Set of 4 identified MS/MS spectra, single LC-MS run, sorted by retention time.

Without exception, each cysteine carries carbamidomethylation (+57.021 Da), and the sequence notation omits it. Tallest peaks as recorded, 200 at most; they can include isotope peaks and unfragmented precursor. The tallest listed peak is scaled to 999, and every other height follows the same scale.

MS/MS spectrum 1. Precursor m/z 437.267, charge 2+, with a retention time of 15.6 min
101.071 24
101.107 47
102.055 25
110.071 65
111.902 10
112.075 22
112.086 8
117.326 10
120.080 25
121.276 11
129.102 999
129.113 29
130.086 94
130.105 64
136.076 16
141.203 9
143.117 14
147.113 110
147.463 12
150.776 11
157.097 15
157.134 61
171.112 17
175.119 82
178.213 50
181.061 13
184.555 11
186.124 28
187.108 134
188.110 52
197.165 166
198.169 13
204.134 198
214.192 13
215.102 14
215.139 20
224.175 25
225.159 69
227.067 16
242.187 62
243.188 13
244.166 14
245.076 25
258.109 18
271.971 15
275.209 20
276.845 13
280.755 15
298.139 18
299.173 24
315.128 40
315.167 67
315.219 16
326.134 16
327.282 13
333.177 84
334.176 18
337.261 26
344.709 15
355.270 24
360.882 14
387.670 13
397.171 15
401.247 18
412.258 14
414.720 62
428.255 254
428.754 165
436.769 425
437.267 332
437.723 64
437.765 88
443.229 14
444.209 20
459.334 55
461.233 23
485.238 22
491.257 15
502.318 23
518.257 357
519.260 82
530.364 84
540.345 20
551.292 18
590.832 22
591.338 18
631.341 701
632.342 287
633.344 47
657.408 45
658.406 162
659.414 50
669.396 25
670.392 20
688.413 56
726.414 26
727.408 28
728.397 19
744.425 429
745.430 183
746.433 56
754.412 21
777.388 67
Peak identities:
147.113	y(1)
204.134	y(2)
333.177	y(3)
461.233	y(4)
518.257	y(5)
631.341	y(6)
744.425	y(7)
242.187	b(2)
355.270	b(3)
540.345	b(5)
669.396	b(6)
726.414	b(7)
129.102	y(1)-H2O
130.086	y(1)-NH3
186.124	y(2)-H2O
187.108	y(2)-NH3
315.167	y(3)-H2O
443.229	y(4)-H2O
444.209	y(4)-NH3
224.175	b(2)-H2O
225.159	b(2)-NH3
337.261	b(3)-H2O
101.107	a(1)
214.192	a(2)
428.255	precursor-NH3++
143.117	int LG-CO
171.112	int LG
258.109	int QE
299.173	int LGQ
315.128	int GQE
412.258	int LLGQ
101.071	imm(Q)
102.055	imm(E)
130.105	y(1)-H2O 13C
243.188	b(2) 13C
428.754	precursor-NH3++ 13C
519.260	y(5) 13C
632.342	y(6) 13C
633.344	y(6) 13C2
745.430	y(7) 13C
746.433	y(7) 13C2
Candidate: KLLGQEGK via the M+1 peak
Assignment confidence: 99%
Also possible: none
Matched intensity: 65% | Stretches of unproven order: none

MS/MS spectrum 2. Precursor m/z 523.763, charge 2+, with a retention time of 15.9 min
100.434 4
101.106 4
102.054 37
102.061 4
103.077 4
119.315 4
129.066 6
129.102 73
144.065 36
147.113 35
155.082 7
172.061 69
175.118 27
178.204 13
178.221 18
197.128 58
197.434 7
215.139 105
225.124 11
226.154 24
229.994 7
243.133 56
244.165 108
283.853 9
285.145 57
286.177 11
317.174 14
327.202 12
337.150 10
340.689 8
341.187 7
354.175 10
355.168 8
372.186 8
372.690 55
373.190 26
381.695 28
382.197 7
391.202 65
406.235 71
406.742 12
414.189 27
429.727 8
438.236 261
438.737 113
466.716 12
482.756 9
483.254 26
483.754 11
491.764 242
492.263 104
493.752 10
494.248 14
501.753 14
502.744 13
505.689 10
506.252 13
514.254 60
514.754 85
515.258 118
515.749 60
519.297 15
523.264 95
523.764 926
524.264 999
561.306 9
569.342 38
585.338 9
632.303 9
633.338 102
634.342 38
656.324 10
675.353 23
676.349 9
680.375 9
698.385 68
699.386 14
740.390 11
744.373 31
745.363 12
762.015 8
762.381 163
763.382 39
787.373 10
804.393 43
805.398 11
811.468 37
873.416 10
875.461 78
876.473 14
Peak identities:
147.113	y(1)
244.165	y(2)
391.202	y(3)
519.297	y(4)
633.338	y(5)
317.174	y(5)++
762.381	y(6)
381.695	y(6)++
875.461	y(7)
438.236	y(7)++
172.061	b(1)
285.145	b(2)
414.189	b(3)
656.324	b(5)
129.102	y(1)-H2O
226.154	y(2)-H2O
327.202	y(3)-CH4SO
373.190	y(3)-H2O
569.342	y(5)-CH4SO
698.385	y(6)-CH4SO
744.373	y(6)-H2O
745.363	y(6)-NH3
372.690	y(6)-H2O++
811.468	y(7)-CH4SO
406.235	y(7)-CH4SO++
429.727	y(7)-NH3++
144.065	a(1)
491.764	precursor-CH4SO++
514.754	precursor-H2O++
523.764	precursor++
215.139	int IE-CO
225.124	int IE-H2O
243.133	int IE
354.175	int ENK-H2O
372.186	int ENK
101.106	imm(K)
102.054	imm(E)
382.197	y(6)++ 13C
438.737	y(7)++ 13C
492.263	precursor-CH4SO++ 13C
524.264	precursor++ 13C
634.342	y(5) 13C
699.386	y(6)-CH4SO 13C
763.382	y(6) 13C
Candidate: (+42.01)-EIENKM(+15.99)PK
Assignment confidence: 90%
Also possible: none
Matched intensity: 83% | Stretches of unproven order: none

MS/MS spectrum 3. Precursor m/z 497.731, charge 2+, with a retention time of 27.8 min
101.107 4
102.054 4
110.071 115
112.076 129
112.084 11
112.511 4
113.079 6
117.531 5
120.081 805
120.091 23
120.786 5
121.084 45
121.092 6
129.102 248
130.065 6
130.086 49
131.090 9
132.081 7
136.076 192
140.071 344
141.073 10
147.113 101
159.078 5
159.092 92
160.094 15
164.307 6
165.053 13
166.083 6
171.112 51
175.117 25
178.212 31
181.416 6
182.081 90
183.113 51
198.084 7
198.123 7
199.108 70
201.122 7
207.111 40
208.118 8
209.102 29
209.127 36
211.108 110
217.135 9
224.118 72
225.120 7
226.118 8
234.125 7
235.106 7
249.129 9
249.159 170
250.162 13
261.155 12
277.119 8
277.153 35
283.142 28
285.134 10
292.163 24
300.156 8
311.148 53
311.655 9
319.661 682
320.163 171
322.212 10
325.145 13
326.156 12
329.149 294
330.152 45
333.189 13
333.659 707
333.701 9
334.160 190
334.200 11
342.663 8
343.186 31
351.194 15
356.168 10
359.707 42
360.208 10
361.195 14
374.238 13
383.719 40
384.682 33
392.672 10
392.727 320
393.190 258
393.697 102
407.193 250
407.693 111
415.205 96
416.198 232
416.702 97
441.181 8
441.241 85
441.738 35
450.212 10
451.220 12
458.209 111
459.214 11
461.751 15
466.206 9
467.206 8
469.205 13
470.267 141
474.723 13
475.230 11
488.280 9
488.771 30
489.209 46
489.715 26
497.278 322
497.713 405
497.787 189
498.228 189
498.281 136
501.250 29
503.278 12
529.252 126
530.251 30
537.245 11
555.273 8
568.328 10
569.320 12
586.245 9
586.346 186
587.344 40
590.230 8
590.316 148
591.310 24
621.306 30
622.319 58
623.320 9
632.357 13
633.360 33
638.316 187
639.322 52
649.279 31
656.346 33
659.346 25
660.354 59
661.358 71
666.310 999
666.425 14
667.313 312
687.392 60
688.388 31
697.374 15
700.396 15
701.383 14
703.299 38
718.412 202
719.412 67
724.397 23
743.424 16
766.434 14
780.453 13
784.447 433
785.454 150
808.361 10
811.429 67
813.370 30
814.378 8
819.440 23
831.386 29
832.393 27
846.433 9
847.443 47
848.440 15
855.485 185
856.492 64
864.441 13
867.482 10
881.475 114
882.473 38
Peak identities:
182.081	y(1)
329.149	y(2)
466.206	y(3)
537.245	y(4)
343.186	b(2)
458.209	b(3)
529.252	b(4)
666.310	b(5)
333.659	b(5)++
407.193	b(6)++
649.279	b(5)-NH3
325.145	b(5)-NH3++
638.316	a(5)
356.168	int AHF
110.071	imm(H)
120.081	imm(F)
136.076	imm(Y)
159.092	imm(W)
121.084	imm(F) 13C
160.094	imm(W) 13C
330.152	y(2) 13C
334.160	b(5)++ 13C
407.693	b(6)++ 13C
459.214	b(3) 13C
530.251	b(4) 13C
639.322	a(5) 13C
667.313	b(5) 13C
Candidate: WRDAHFY
Assignment confidence: 85%
Also possible: none
Matched intensity: 37% | Peptide ends: one end was not made by the enzyme | Stretches of unproven order: W1-R2

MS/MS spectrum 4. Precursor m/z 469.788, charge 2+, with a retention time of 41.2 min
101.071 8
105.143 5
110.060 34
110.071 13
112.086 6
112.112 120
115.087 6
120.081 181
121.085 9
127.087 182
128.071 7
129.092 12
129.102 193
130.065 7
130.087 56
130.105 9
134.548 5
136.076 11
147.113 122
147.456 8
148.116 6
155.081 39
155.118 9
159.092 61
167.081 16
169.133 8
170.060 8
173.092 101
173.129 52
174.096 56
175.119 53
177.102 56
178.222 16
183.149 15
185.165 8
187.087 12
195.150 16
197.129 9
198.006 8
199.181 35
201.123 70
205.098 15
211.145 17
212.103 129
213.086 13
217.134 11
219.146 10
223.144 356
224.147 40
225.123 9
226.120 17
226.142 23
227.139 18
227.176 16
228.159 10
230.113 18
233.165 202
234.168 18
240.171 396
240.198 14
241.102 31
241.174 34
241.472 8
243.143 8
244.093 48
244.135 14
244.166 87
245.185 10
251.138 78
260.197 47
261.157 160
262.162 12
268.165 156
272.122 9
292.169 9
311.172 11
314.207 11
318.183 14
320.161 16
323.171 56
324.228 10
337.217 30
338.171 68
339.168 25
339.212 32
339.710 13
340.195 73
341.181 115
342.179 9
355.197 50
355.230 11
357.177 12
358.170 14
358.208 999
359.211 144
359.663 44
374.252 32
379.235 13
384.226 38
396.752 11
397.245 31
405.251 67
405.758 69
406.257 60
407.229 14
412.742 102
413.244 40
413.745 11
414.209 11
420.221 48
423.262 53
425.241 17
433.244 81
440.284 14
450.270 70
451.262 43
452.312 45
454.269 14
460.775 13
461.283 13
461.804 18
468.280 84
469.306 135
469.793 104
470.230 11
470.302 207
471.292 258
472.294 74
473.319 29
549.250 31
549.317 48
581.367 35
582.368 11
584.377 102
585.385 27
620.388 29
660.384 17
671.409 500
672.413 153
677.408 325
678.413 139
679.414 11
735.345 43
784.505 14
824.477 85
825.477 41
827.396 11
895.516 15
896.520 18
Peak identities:
147.113	y(1)
261.157	y(2)
358.208	y(3)
584.377	y(5)
671.409	y(6)
155.081	b(1)
268.165	b(2)
355.197	b(3)
581.367	b(5)
129.102	y(1)-H2O
130.087	y(1)-NH3
341.181	y(3)-NH3
454.269	y(4)-NH3
251.138	b(2)-NH3
338.171	b(3)-NH3
450.270	b(4)-H2O
127.087	a(1)
240.171	a(2)
173.129	int LS-CO
183.149	int LP-CO
199.181	int LL-CO
201.123	int LS
211.145	int LP
212.103	int PN
227.176	int LL
314.207	int LSL
324.228	int LLP
101.071	imm(Q)
130.105	y(1)-H2O 13C
148.116	y(1) 13C
241.174	a(2) 13C
262.162	y(2) 13C
359.211	y(3) 13C
582.368	b(5) 13C
585.385	y(5) 13C
672.413	y(6) 13C
Candidate: (+26.02)-QLSLLPNK
Assignment confidence: 90%
Also possible: none
Matched intensity: 46% | Stretches of unproven order: none

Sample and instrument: Sample details: run type: standard; material: synthetic tryptic peptide pool. Which instrument and fragmentation? Orbitrap Fusion ETD and HCD. The sample consists of synthetic peptides.